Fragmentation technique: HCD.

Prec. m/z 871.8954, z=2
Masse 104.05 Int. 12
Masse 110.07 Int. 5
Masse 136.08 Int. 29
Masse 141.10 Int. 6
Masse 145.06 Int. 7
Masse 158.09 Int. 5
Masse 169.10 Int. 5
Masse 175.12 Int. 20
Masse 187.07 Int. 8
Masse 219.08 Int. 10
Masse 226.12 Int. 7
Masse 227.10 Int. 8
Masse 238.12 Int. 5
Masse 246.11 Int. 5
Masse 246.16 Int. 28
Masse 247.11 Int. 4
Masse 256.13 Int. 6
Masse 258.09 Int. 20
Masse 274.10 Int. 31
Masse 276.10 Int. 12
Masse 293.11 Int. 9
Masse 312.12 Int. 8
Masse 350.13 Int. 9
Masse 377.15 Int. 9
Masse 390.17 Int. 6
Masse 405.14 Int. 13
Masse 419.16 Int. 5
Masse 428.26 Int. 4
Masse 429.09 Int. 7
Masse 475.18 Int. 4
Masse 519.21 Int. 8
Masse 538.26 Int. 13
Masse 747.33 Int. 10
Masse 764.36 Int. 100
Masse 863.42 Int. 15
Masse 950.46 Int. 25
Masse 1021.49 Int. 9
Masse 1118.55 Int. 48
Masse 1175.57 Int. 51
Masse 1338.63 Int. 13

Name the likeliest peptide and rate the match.
MSGEYGPASVPEYEAR
P(correct): 0.90

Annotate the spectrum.
175.12 = y1+, 246.16 = y2+, 538.26 = y4+, 764.36 = y6+, 863.42 = y7+, 950.46 = y8+, 1021.49 = y9+, 1118.55 = y10+, 1175.57 = y11+, 1338.63 = y12+, 219.08 = b2+, 276.10 = b3+, 405.14 = b4+, 158.09 = y1-NH3+, 747.33 = y6-NH3+, 258.09 = b3-H2O+, 377.15 = a4+, 141.10 = internal PA-CO, 145.06 = internal SG, 169.10 = internal PA, 187.07 = internal GE, 226.12 = internal GPA, 227.10 = internal PE, 238.12 = internal PAS-H2O, 256.13 = internal PAS, 274.10 = internal SGE, 293.11 = internal EY, 350.13 = internal GEY, 390.17 = internal PEY, 519.21 = internal PEYE, 104.05 = imm. M, 136.08 = imm. Y

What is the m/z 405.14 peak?
At m/z 405.14: b4+, corresponding to the first 4 residues (MSGE), charge 1+.

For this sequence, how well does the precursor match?
The calculated m/z comes out at 871.8882, for an error of +8.3 ppm.

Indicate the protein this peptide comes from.
Soluble lamin-associated protein of 75 kDa (FAM169A, Q9Y6X4), residues 277 to 292.